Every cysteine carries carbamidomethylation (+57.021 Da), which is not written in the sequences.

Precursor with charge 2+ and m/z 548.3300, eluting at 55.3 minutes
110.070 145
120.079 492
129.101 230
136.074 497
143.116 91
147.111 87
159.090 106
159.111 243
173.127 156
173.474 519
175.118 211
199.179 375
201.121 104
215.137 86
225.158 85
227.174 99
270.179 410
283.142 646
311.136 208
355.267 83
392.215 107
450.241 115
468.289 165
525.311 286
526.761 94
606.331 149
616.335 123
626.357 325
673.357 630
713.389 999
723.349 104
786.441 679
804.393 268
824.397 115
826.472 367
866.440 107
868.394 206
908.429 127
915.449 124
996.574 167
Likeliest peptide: VGLLSTGPPVR (confidence 99%)
Molecular formula: C49H86N14O14
Theoretical neutral mass: 1094.6448 Da
Matched intensity: 31%
Bonds covered: 7 of 10
Observed mass: 1094.645 Da
Peak labels:
ion	m/z
a2	129.101
y1	175.118
b3	270.179
y4	468.289
y5	525.311
y6	626.357
y7	713.389
y8	826.472
y10	996.574

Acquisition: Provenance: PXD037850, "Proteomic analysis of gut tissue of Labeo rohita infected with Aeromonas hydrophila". The sample under study is from Labeo rohita. Conditions of this sample: material: intestine tissue; treatment: vehicle (PBS injection); time: 48 hours post infection. Protease for the digest: trypsin. Mass spectrometer Orbitrap Fusion, fragmentation HCD.